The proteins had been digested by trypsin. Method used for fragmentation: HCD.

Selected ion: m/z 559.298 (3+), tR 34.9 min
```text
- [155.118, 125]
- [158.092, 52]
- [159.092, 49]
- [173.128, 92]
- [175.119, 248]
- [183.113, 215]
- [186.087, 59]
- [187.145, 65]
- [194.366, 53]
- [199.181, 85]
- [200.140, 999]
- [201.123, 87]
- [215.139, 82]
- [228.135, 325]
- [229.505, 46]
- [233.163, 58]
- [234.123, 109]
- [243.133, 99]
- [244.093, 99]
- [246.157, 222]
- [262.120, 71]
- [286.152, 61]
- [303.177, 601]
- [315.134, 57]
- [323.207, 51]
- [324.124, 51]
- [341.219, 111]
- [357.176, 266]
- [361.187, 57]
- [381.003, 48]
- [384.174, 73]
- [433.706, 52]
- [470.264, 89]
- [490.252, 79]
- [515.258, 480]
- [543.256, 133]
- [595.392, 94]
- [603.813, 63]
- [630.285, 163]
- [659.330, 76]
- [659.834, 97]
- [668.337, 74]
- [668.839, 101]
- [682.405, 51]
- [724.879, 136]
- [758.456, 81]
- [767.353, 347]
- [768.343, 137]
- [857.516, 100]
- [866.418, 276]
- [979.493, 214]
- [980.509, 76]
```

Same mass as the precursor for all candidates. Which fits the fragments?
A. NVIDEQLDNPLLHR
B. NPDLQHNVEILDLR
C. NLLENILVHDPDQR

Candidate C. Compare the matched b and y ions: 1 for A, 3 for B and 16 for C.

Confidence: secure, 99%
Fragment assignments:
- 158.09: y1-NH3
- 175.12: y1
- 200.14: a2
- 215.14: internal LE-CO
- 228.14: b2
- 243.13: internal LE
- 244.09: internal EN
- 286.15: y2-NH3
- 303.18: y2
- 323.21: b3-H2O
- 341.22: b3
- 357.18: internal LEN
- 384.17: y6++
- 433.71: y7++
- 470.26: b4
- 490.25: y8++
- 515.26: y4
- 603.81: y10++
- 630.29: y5
- 659.33: y11-H2O++
- 659.83: y11-H2O++ M+1
- 668.34: y11++
- 668.84: y11++ M+1
- 724.88: y12++
- 767.35: y6
- 866.42: y7
- 979.49: y8